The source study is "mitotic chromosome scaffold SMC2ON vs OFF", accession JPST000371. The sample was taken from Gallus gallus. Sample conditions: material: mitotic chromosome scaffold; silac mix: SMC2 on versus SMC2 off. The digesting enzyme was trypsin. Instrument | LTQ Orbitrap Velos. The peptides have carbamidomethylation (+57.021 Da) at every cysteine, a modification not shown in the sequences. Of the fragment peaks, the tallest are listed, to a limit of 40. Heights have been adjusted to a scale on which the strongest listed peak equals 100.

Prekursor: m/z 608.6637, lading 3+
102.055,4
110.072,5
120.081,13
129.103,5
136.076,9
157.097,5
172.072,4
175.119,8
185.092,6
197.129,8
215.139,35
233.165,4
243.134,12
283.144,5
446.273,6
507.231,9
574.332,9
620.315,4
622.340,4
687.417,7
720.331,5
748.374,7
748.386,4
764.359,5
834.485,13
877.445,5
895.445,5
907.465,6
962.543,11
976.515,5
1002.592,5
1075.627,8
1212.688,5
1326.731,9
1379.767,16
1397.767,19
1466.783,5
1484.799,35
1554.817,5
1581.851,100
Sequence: ELPSAGGHLQFLQSALR
Certainty: 99%
Not ruled out: none in contention
Molecular formula: C81H130N24O24; Calculated monoisotopic mass: 1822.9690 Da; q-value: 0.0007; Source protein: URB2 ribosome biosis homolog (URB2, A0A8V0Y6N4); Protein positions: 1183-1199
Annotated peaks: 102.055 a1; 110.072 immonium H; 120.081 immonium F; 157.097 int PS-CO; 175.119 y1; 185.092 int PS; 215.139 a2; 243.134 b2; 446.273 y4; 507.231 int PSAGGH; 574.332 y5; 687.417 y6; 834.485 y7; 962.543 y8; 1075.627 y9; 1212.688 y10; 1326.731 y12; 1379.767 y13-H2O; 1397.767 y13; 1466.783 y14-H2O; 1484.799 y14; 1581.851 y15